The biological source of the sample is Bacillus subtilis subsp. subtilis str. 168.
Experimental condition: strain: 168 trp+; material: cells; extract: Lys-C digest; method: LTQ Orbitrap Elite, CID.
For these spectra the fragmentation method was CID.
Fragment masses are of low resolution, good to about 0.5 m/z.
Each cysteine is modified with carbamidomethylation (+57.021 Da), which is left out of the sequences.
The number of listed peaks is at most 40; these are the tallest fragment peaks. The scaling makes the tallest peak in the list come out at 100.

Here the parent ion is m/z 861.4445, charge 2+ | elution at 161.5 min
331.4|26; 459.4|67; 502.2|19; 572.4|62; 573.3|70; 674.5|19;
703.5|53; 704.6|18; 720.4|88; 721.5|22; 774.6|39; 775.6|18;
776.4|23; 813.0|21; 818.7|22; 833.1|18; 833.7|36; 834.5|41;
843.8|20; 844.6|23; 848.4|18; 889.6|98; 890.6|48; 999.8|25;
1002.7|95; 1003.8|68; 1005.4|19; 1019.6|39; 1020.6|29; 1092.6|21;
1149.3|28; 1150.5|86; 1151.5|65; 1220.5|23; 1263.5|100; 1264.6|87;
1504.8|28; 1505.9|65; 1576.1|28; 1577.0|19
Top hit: (carb)-ETLDAFIDAMIQIAK [strong, 90%]
Backbone bonds with an ion: 10 of 14
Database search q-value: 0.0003
Source protein: Probable glycine dehydrogenase (decarboxylating) subunit 2 (gcvPB, P54377)
Protein's organism: Bacillus subtilis
Observed mass: 1720.874 Da
Order not shown by the fragments: E1-D4, A14-K15
Peak assignments: 1263.5 [b11], 889.6 [y8], 1002.7 [y9], 720.4 [b6], 1264.6 [b11 13C], 1150.5 [b10], 573.3 [b5], 1003.8 [y9 13C], 459.4 [y4], 1151.5 [b10 13C], 572.4 [y5], 703.5 [y6], 890.6 [y8 13C], 774.6 [y7], 1019.6 [b9], 1020.6 [b9 13C], 1504.8 [b13], 331.4 [y3], 1220.5 [y11], 721.5 [b6 13C], 502.2 [b4], 775.6 [y7 13C], 704.6 [y6 13C]